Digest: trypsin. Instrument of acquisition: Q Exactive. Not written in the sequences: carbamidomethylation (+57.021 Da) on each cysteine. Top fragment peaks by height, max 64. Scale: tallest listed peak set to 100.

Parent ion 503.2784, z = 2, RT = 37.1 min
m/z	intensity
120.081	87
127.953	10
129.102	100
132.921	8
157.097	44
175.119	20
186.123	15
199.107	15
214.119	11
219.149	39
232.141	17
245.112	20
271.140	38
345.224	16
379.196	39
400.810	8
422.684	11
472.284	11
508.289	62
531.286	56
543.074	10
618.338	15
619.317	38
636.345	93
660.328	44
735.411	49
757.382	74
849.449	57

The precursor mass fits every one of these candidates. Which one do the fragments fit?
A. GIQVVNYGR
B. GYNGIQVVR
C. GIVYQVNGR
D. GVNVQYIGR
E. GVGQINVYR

D, namely GVNVQYIGR. Matching the b and y ions to the spectrum gives 2 for A, 1 for B, 2 for C, 9 for D and 4 for E.

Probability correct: 99%
Identified fragments: 129.102 is a_2, 636.345 is y_5, 757.382 is b_7-NH3, 508.289 is y_4, 849.449 is y_7, 735.411 is y_6, 157.097 is b_2, 271.140 is b_3, 619.317 is y_5-NH3, 175.119 is y_1, 232.141 is y_2, 345.224 is y_3, 186.123 is internal VN-CO, 214.119 is internal VN